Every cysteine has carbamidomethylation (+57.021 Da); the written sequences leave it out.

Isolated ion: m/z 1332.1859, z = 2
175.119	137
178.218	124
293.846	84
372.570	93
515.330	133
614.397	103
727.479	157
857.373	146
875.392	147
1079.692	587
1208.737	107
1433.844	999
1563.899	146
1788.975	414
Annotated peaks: y1 +R = 175.119 | y4 +NLL = 515.330 | y5 +V = 614.397 | y6 +I = 727.479 | y10 = 1079.692 | y11 +E = 1208.737 | y13 +PQ = 1433.844 | y16 +PEE = 1788.975 | b9 = 875.392 | b9-H2O = 857.373
Peptide: LAGTGLCSDPEEPQEPAAIIVNLLR [good]
PTMs: only the fixed ones; Formula: C115H191N31O39S; Monoisotopic mass: 2662.3636 Da; Explained intensity: 87%; Backbone bonds with an ion: 8 of 24; Protein match: NLR family member X1 (NLRX1, Q86UT6); Location: 253-277; Organism: Homo sapiens; Residues the ladder does not order: L1-D9, P10-E12, P13-Q14, P16-I19, N22-L24

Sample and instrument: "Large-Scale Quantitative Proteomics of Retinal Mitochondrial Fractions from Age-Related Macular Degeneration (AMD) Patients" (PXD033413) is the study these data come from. Source organism: Homo sapiens. Sample conditions: material: retinal pigment epithelium, organelle-enriched fraction; clinical group: early AMD (Minnesota Grading System stage 2). Protease used: trypsin. The spectra were recorded on Orbitrap Fusion Lumos.